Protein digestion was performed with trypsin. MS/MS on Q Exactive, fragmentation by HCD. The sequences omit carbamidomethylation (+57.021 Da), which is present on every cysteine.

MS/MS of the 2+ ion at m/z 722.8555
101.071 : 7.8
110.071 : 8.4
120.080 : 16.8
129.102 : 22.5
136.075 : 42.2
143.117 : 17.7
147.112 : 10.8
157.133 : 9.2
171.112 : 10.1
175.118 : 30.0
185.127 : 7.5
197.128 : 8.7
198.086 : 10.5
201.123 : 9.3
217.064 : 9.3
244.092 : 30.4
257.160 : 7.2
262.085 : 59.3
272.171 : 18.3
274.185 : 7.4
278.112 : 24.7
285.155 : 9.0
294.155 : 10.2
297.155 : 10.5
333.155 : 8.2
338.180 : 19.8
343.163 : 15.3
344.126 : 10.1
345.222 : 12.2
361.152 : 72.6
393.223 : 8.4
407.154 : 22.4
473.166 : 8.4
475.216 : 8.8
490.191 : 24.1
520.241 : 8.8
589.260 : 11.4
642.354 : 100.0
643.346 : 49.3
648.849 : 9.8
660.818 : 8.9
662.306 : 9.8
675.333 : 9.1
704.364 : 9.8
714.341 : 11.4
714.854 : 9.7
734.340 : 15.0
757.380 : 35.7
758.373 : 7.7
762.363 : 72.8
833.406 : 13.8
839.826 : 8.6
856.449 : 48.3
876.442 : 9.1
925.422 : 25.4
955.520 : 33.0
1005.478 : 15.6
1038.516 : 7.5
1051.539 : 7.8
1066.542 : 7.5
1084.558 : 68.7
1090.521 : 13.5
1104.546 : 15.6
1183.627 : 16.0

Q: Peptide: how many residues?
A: A total of 13 residues.

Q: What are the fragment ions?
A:
y1 +R 175.118
y3 +GI 345.222
y6 +PAE 642.354
y7 +D 757.380
y8 +V 856.449
y9 +V 955.520
y10 +E 1084.558
y11 +V 1183.627
b2 +M(ox)N 262.085
b3 +V 361.152
b4 +E 490.191
b5 +V 589.260
y10-H2O 1066.542
b2-CH4SO 198.086
b3-CH4SO 297.155
b3-NH3 344.126
b4-NH3 473.166
a3 333.155
precursor-NH3^2 714.341
int(GI-CO) 143.117
int(GI) 171.112

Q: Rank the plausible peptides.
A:
1) M(ox)NVEVVDPAEGIR (0.99)

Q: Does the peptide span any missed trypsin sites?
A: Zero missed sites.